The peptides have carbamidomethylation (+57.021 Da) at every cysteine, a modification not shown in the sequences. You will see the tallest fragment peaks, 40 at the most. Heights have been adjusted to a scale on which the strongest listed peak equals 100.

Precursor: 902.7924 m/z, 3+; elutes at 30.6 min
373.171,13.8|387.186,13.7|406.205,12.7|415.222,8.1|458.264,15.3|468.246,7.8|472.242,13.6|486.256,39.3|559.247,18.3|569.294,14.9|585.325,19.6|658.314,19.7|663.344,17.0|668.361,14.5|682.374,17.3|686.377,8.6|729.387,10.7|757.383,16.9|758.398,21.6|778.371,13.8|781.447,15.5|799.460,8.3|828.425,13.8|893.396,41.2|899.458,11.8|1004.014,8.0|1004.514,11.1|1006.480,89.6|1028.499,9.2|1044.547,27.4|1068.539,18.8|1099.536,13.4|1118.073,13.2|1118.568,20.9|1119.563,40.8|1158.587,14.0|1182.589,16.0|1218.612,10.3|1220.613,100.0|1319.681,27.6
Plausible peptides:
1) LGTAEVESALVAHETVAEAAVVGRPDD: high
Modifications: none; Monoisotopic mass: 2705.3508 Da; Precursor error: +1.7 ppm; Intensity explained: 28%; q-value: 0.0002; Termini: one end was not made by the enzyme; Order not fixed by the main ion series: L1-A4, S8-V16, G23-D27
Peak assignments:
y5: 559.25
y6: 658.31
y7: 757.38
y8: 828.43
y9: 899.46
y10: 1028.50
y11: 1099.54
y20++: 1004.01
y21++: 1068.54
y22++: 1118.07
y23++: 1182.59
b5: 472.24
y8-NH3++: 406.21
int VESA: 387.19
y20++ isotope: 1004.51
y22++ isotope: 1118.57

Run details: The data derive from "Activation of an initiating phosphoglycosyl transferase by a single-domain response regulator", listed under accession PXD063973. Sample organism: Myxococcus xanthus DK 1622. Sample details: strain: DK1622 background; material: cells. The enzyme used for digestion was trypsin. Instrument: Orbitrap Exploris 480; fragmentation: HCD.